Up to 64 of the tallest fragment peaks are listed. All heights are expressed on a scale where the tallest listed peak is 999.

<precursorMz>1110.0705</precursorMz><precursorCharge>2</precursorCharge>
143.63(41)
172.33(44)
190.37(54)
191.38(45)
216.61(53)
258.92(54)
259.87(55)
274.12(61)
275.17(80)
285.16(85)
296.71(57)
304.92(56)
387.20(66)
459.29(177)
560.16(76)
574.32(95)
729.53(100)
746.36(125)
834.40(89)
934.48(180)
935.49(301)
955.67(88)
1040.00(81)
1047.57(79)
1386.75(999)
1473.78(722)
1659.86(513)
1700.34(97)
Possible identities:
1. LNGFQWSPELISSSVDALQK (0.90)
Monoisotopic mass: 2218.1270 Da
Precursor error: -0.2 ppm
Explained intensity: 70%
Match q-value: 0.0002
Source protein: Condensin-2 complex subunit D3 (Ncapd3, Q6ZQK0)
Species: Mus musculus
Ion assignments:
int. WS 274.12
y2 275.17
b3 285.16
y4 459.29
y5 574.32
b6 746.36
y9 934.48
y10 1047.57
y13 1386.75
y14 1473.78
y15 1659.86

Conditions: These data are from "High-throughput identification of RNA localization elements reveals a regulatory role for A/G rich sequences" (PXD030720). The material is from Mus musculus. The sample: material: RNA pull-down eluate from differentiated neuronal cell lysate; extract: desthiobiotinylated RNA affinity purification. Digested with trypsin. Source instrument: Q Exactive HF. Note that fragments of known charge are reported as if singly charged.